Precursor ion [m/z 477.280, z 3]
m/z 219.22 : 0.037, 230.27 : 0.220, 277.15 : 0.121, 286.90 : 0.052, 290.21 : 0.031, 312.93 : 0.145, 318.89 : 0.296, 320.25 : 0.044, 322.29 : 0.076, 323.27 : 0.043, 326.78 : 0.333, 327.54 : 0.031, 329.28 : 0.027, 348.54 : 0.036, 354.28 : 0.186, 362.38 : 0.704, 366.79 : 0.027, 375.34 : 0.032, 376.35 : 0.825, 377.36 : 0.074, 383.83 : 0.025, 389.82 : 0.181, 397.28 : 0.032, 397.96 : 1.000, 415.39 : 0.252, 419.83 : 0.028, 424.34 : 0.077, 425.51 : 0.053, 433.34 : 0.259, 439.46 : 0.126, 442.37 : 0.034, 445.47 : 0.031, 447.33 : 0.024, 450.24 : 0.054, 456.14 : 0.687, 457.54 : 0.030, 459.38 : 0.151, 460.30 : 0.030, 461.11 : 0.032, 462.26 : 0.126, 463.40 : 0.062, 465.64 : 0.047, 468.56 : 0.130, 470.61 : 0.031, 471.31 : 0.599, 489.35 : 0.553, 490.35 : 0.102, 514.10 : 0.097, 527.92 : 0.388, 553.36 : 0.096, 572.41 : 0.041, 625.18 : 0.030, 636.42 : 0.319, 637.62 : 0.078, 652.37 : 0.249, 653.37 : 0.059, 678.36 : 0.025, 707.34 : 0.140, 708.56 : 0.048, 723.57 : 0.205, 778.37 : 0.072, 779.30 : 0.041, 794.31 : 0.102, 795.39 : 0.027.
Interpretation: [+229.1629]-GHEVAAM[+15.9949]LK[+229.1629]
ID confidence: 99%
Modifications: a TMT 6/10/11-plex tag on the N-terminus, oxidation on M7 and a TMT 6/10/11-plex tag on K9 | Chemical formula: C57[13C]8H110N14[15N]2O17S | Share of listed intensity explained: 61% | Cleavages seen: 8 of 8 | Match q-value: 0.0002 | From protein: Dyslexia-associated protein KIAA0319-like protein (KIAA0319L, Q8IZA0) | Protein positions: 856-864 | Protein's organism: Homo sapiens | Observed mass: 1428.818 Da | Residues whose order the peaks leave open: none
Ions assigned: y1 376.35 | y2 489.35 | y3 636.42 | y3^2 318.89 | y4 707.34 | y4^2 354.28 | y5^2 389.82 | y6^2 439.46 | y8^2 572.41 | b2 424.34 | b3 553.36 | b3^2 277.15 | b4 652.37 | b4^2 326.78 | b5^2 362.38 | b6 794.31 | b6^2 397.96 | b8^2 527.92 | b7-18^2 462.26 | y1 M+1 377.36 | y2 M+1 490.35 | y3 M+1 637.62 | b4 M+1 653.37 | b6 M+1 795.39

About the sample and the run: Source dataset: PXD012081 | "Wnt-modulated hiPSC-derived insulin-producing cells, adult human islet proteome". This one is from Homo sapiens. Recorded for this sample: run type: fraction series; material: hiPSC-derived pancreatic endocrine cells and adult pancreatic islets (mixed in TMT pool); extract: basic pH reversed-phase peptide fraction. The protease used was trypsin. MS/MS on Orbitrap Fusion, fragmentation by CID. Fragments were measured at unit resolution, so match them within 0.5 m/z.